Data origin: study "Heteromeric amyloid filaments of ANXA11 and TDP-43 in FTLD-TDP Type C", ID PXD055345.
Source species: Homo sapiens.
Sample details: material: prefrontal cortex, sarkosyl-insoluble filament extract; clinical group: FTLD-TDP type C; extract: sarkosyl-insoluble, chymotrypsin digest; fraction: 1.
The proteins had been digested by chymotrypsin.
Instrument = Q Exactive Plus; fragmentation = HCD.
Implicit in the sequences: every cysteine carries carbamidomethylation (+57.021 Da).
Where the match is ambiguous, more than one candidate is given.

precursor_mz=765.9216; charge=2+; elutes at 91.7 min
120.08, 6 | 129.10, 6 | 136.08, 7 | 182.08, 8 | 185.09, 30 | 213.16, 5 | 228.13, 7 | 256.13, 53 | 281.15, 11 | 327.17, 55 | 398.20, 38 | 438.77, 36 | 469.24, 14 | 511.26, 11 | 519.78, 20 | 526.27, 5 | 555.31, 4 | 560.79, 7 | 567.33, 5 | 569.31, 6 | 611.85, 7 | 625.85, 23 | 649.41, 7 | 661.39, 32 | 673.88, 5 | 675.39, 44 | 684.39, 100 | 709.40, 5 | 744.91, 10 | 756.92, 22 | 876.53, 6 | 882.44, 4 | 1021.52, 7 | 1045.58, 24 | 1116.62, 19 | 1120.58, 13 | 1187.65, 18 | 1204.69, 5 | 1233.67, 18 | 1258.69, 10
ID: (ac)-AAAAAAGEARRVLVY (prob. 99%)
Modified residues: acetylation on the N-terminus
Molecular formula: C67H111N21O20
Calculated mass: 1529.8314 Da
Bond coverage: 13 of 14
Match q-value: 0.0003
Measured neutral mass: 1529.829 Da
Stretches of unproven order: A9-R10
Matched peaks:
| m/z | ion |
|---|---|
| 136.08 | immonium Y |
| 182.08 | y1 |
| 185.09 | b2 |
| 213.16 | internal VL |
| 228.13 | a3 |
| 256.13 | b3 |
| 281.15 | y2 |
| 327.17 | b4 |
| 398.20 | b5 |
| 438.77 | y7²⁺ |
| 469.24 | b6 |
| 511.26 | b11-NH3²⁺ |
| 519.78 | b11²⁺ |
| 526.27 | b7 |
| 560.79 | b12-NH3²⁺ |
| 569.31 | b12²⁺ |
| 625.85 | b13²⁺ |
| 649.41 | y5 |
| 673.88 | y13²⁺ |
| 675.39 | b14²⁺ |
| 709.40 | y14²⁺ |
| 756.92 | parent-H2O²⁺ |
| 882.44 | b10 |
| 1021.52 | b11-NH3 |
| 1045.58 | y9-NH3 |
| 1116.62 | y10-NH3 |
| 1120.58 | b12-NH3 |
| 1187.65 | y11-NH3 |
| 1204.69 | y11 |
| 1233.67 | b13-NH3 |
| 1258.69 | y12-NH3 |